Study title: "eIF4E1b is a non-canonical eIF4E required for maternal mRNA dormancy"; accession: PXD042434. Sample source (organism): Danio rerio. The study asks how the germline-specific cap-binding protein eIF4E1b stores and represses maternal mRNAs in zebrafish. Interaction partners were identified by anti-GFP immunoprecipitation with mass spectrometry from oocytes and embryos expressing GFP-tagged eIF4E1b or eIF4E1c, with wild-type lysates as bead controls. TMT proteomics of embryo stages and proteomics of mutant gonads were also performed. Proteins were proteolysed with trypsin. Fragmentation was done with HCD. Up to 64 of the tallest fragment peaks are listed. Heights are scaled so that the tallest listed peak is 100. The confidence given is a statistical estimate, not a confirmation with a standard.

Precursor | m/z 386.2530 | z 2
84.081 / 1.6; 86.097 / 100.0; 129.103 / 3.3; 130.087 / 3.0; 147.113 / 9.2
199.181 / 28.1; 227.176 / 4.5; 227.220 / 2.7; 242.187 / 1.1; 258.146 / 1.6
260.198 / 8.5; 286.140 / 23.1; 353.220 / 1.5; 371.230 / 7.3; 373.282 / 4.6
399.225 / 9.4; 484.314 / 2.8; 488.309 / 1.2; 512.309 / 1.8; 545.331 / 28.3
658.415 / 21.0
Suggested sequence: LLGDLIK, firm, 99%
PTMs: none | Elemental formula: C36H66N8O10 | Calculated mass: 770.4902 Da | Precursor mass error: +1.6 ppm | Matched intensity: 98% | Backbone bonds with an ion: 6 of 6 | Observed mass: 770.491 Da | Order not fixed by the main ion series: none
Peak identities: 84.08 imm(K-NH3); 86.10 imm(L/I); 129.10 y(1)-H2O; 130.09 y(1)-NH3; 147.11 y(1); 199.18 a(2); 227.18 b(2); 242.19 y(2)-H2O; 260.20 y(2); 286.14 internal LGD; 371.23 a(4); 373.28 y(3); 399.23 b(4); 484.31 a(5); 488.31 y(4); 512.31 b(5); 545.33 y(5); 658.42 y(6)